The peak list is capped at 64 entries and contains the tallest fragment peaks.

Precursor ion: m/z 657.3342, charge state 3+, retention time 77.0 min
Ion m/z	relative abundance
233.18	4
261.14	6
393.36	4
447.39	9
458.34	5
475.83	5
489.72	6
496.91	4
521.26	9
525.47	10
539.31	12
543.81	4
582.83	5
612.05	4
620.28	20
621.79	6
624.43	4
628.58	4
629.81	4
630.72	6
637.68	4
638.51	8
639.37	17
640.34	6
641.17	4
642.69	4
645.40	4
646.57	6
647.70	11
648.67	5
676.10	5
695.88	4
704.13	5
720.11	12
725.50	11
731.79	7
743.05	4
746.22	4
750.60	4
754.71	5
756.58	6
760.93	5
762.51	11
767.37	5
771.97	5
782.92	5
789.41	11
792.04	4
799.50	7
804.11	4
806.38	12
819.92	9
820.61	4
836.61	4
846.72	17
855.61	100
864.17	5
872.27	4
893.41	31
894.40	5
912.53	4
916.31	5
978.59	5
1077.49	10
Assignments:
a2: 233.18
y7++ or b4: 447.39
b8++: 489.72
y8++: 496.91
y4: 521.26
b9++: 539.31
b10++: 582.83
y5: 620.28
b12++: 725.50
y12++: 762.51
b13++: 789.41
y6: 806.38
y13++: 819.92
y14++: 855.61
y7: 893.41
y7 M+1: 894.40
b8: 978.59
b9: 1077.49
Sequence: FLADFRDLVSWVQDMK - near certain
Modifications: none
Theoretical neutral mass: 1968.9768 Da
Mass error: +2.0 ppm
Bond coverage: 9 of 15
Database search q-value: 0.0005
Species: Magallana gigas
Precursor neutral mass: 1968.981 Da

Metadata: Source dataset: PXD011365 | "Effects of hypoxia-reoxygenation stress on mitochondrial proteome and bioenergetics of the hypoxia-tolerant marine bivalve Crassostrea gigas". organism=Magallana gigas. The sample was digested using trypsin. Acquired with CID fragmentation. Fragment m/z values are accurate only to about 0.5.